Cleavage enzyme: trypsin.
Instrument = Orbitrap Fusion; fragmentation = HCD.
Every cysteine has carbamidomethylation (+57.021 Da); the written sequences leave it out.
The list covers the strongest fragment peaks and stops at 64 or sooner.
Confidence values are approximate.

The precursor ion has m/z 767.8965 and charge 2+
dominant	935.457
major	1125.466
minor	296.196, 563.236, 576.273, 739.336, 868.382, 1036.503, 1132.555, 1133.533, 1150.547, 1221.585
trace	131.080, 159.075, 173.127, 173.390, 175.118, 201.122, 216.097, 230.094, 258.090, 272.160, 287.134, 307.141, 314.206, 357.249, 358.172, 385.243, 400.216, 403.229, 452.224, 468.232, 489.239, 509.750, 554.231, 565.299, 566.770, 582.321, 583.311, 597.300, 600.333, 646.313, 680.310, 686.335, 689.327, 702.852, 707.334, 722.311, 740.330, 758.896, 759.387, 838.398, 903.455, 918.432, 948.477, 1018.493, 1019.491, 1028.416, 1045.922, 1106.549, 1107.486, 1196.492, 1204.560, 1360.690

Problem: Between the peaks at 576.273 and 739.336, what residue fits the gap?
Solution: The gap comes to 163.063. The residue that fits is tyrosine (Y), residue mass 163.063.

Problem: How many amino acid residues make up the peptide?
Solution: Its length is 14 residues.

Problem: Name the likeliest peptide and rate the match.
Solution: LSLANTPVYSNNNK
Conf.: almost certain

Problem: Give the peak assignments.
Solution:
a2: 173.13
b2: 201.12
int(NT): 216.10
int(SLA): 272.16
int(ANT): 287.13
b3-H2O: 296.20
b3: 314.21
a4: 357.25
y3-NH3: 358.17
b4: 385.24
int(LANT): 400.22
y8^2: 468.23
y4: 489.24
y9-H2O^2: 509.75
y10-H2O^2: 566.77
y5: 576.27
b6-H2O: 582.32
b6-NH3: 583.31
b6: 600.33
y6-NH3: 722.31
y6: 739.34
precursor-H2O^2: 758.90
precursor-NH3^2: 759.39
y7: 838.40
y8-NH3: 918.43
y8: 935.46
y9-H2O: 1018.49
y9: 1036.50
y10: 1150.55
y11-NH3: 1204.56
y11: 1221.59